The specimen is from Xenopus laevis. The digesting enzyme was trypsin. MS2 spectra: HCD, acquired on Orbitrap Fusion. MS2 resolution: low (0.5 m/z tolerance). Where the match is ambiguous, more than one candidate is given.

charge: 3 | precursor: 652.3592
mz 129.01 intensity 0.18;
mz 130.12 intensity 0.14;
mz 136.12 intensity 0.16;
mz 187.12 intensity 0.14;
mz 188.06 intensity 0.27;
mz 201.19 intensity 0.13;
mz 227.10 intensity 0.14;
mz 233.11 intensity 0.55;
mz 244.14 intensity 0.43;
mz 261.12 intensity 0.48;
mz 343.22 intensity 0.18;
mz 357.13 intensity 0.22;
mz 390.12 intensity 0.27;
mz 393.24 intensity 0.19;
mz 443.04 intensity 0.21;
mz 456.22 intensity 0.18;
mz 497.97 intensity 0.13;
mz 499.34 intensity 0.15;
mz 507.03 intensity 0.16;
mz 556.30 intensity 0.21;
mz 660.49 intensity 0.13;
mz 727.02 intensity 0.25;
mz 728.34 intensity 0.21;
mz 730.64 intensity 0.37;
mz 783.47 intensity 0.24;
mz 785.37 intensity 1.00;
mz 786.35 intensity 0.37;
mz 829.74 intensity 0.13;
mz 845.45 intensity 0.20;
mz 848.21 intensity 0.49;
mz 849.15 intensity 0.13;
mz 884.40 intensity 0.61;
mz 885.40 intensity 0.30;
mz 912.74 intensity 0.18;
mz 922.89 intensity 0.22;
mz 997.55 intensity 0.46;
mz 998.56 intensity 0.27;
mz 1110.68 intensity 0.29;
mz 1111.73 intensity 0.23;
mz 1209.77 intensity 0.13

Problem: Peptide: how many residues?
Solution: Length: 18 residues.

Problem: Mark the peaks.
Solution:
- y2+ +PK, 244.14
- y3+ +V, 343.22
- y4+ +R, 499.34
- y7+ +GAT, 728.34
- y8+ +G, 785.37
- y8++, 393.24
- y9+ +V, 884.40
- y9++, 443.04
- y10+ +L, 997.55
- y11+ +I, 1110.68
- y11++, 556.30
- y12+ +V, 1209.77
- y14++ +DQ, 727.02
- y15++ +I, 783.47
- y16++ +E, 848.21
- y17++ +E, 912.74
- b2+ +ME, 261.12
- b3+ +E, 390.12
- b7+, 845.45
- y1-H2O+, 129.01
- y2-NH3+, 227.10
- y13-H2O++, 660.49
- a2+, 233.11
- y8+ 13C, 786.35
- y9+ 13C, 885.40
- y10+ 13C, 998.56
- y11+ 13C, 1111.73

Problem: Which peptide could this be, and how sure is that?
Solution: MEEIDQVILVGGATRVPK (99%)

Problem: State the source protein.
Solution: Hypoxia up-regulated protein 1 (hyou1, Q566I3), residues 362 to 379; it is shared, with other genes numbering 2.

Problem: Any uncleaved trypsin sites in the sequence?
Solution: Number missed: 1, directly after R15.